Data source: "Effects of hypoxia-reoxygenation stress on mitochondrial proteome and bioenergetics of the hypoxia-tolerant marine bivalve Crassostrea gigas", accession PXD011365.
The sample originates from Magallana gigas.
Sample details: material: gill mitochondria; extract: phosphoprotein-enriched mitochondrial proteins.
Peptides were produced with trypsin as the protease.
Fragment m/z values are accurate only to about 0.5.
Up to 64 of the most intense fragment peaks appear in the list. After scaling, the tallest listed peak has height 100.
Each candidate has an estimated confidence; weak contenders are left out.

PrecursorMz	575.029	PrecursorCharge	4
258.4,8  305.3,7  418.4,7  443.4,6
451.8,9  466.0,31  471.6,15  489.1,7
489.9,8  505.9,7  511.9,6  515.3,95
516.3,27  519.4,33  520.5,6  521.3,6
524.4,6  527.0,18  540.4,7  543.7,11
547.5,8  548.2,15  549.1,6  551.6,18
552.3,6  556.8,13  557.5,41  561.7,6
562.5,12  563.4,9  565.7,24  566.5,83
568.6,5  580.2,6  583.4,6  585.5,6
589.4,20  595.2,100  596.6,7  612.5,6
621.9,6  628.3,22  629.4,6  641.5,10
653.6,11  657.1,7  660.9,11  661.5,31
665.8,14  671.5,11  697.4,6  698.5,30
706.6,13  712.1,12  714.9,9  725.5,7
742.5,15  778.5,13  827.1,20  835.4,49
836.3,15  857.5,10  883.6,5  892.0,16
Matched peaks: 305.3 y3 +GTK; 418.4 y4 +L; 515.3 y5 +P; 628.3 y6 +L; 742.5 y7 +N; 451.8 y8^2+ +C(cam); 671.5 y17^3+; 641.5 b10^2+; 698.5 b11^2+ +N; 466.0 b11^3+; 778.5 b12^2+ +C(cam); 519.4 b12^3+; 835.4 b13^2+ +N; 557.5 b13^3+; 892.0 b14^2+ +L; 595.2 b14^3+; 725.5 y7-NH3; 516.3 y5 iso1; 629.4 y6 iso1
Top candidate: VWHIEHFTC(cam)ANC(cam)NLPLGTK
Est. probability: 0.99
Mods: carbamidomethylation on C9 and carbamidomethylation on C12
Molecular formula: C102H153N29O28S2
Calculated monoisotopic mass: 2296.0881 Da
Bonds covered: 8 of 18